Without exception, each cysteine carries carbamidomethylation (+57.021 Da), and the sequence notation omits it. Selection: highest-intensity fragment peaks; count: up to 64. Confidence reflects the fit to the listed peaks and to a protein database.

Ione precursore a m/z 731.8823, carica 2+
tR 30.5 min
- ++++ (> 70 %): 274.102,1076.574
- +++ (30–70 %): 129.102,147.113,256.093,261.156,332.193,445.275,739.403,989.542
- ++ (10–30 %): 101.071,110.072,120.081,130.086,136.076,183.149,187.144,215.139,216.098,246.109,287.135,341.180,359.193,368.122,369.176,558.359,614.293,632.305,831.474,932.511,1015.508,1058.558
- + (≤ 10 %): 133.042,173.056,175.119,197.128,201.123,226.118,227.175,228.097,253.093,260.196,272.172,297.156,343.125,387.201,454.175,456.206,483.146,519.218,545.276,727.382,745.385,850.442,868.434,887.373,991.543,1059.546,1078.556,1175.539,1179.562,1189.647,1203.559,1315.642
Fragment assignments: 147.113 = y1 +K, 261.156 = y2 +N, 332.193 = y3 +A, 445.275 = y4 +I, 558.359 = y5 +L, 831.474 = y7 +CL, 989.542 = y9 +GT, 1076.574 = y10 +S, 1189.647 = y11 +L, 173.056 = b2 +GD, 274.102 = b3 +T, 129.102 = y1-H2O, 130.086 = y1-NH3, 1058.558 = y10-H2O, 1059.546 = y10-NH3, 256.093 = b3-H2O, 369.176 = b4-H2O, 456.206 = b5-H2O, 246.109 = a3, 187.144 = internal TL-CO, 197.128 = internal TL-H2O, 201.123 = internal LS, 215.139 = internal TL, 227.175 = internal LL, 359.193 = internal TLSG, 133.042 = Imm-C(cam)
Likeliest peptide: GDTLSGTCLLIANK
Probability correct: 0.99
Mods: only the fixed ones
Molecular formula: C61H107N17O22S
Monoisotopic mass: 1461.7497 Da
Bond coverage: 10 of 13
Source protein: Histone-arginine methyltransferase CARM1 (CARM1, Q86X55)
Location: 431-444
Organism: Homo sapiens
Measured neutral mass: 1461.750 Da

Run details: Organism(s): Homo sapiens. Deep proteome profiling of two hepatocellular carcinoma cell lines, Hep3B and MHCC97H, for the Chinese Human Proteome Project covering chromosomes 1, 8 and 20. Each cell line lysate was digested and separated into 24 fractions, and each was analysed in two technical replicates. Recorded for this sample: run type: fraction series; strain: Hep3B; material: cells; health: hepatocellular carcinoma; method: Q Exactive, data-dependent LC-MS/MS; fraction: fraction 7. Fragmentation type: HCD.